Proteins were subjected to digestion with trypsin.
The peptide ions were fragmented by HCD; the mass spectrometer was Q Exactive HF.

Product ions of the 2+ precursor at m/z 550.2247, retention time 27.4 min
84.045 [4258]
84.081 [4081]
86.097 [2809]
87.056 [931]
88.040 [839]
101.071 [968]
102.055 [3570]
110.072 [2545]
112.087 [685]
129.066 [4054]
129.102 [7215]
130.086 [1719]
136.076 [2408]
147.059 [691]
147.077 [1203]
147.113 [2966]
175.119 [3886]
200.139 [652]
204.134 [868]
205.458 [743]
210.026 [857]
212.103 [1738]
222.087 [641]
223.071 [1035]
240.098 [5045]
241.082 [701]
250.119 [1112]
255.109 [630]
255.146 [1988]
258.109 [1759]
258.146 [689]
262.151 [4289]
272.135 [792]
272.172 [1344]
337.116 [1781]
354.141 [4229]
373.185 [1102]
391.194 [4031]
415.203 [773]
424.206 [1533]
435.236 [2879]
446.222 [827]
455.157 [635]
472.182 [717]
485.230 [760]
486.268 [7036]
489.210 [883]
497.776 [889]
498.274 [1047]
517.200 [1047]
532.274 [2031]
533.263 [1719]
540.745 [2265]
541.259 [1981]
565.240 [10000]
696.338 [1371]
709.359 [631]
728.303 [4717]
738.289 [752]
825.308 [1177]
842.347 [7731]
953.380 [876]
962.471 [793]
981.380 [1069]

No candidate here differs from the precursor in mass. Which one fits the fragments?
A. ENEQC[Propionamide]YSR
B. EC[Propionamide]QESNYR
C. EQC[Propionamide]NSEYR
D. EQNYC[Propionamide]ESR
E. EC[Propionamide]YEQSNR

It is D, EQNYC[Propionamide]ESR. The b and y ions that match come to 2 for A, 1 for B, 3 for C, 7 for D and 1 for E.

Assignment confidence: strong, 90%
Fragment annotation:
imm(E-H2O)	84.05
imm(N)	87.06
imm(Q)	101.07
a(1)	102.06
imm(R-NH3)	112.09
imm(Y)	136.08
y(1)	175.12
b(2)-H2O	240.10
b(2)-NH3	241.08
b(2)	258.11
y(2)	262.15
b(3)-H2O	354.14
y(3)-H2O	373.19
y(3)	391.19
b(4)-H2O	517.20
y(4)	565.24
y(5)	728.30
y(6)	842.35
y(7)-NH3	953.38